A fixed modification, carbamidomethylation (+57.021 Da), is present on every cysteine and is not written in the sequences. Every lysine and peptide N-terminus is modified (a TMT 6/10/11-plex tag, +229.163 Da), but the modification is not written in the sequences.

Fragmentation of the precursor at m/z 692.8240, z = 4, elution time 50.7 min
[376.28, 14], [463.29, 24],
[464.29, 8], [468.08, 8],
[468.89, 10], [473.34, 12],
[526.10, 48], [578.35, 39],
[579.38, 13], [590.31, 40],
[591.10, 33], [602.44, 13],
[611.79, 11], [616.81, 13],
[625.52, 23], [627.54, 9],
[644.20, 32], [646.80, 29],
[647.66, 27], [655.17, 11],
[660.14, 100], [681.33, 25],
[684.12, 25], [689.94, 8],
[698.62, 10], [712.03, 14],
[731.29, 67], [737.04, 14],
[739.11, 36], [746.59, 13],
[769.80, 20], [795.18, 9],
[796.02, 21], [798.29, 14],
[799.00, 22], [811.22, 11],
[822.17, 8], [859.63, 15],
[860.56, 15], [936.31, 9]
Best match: QSFDDNDS[Phospho]EELEDKDSK
Posterior probability: 90%
Not ruled out: QS[Phospho]FDDNDSEELEDKDSK - 5%
The peaks do not settle the modification site.
Molecular formula: C104[13C]12H182N24[15N]3O48P
Monoisotopic mass: 2767.2682 Da
Precursor mass error: -0.5 ppm
Matched intensity: 30%
Backbone bonds with an ion: 7 of 16
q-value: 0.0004
Neutral mass: 2767.267 Da
Residues whose order the peaks leave open: Q1-N6, S8-E10, E12-K14
What each peak is (top candidate): y(6)^2+ = 590.31 | y(3) = 578.35 | b(10)^2+ = 739.11 | y(2) = 463.29 | b(9)-H3PO4^2+ = 625.52 | y(10)^2+ = 859.63 | y(1) = 376.28 | y(3) isotope = 579.38 | b(11)-H3PO4^2+ = 746.59 | y(11)^3+ = 611.79 | b(11)^2+ = 795.18 | b(6) = 936.31 | b(10)-H3PO4^2+ = 689.94 | y(2) isotope = 464.29

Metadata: The sample originates from Homo sapiens. Recorded for this sample: strain: HEK293T; material: cells; extract: phosphopeptide enrichment (Fe-NTA); fraction: 3. Proteins were proteolysed with trypsin. The instrument was Orbitrap Fusion Lumos, and the fragmentation method was CID. Low-resolution MS/MS; allow 0.5 m/z on fragment masses.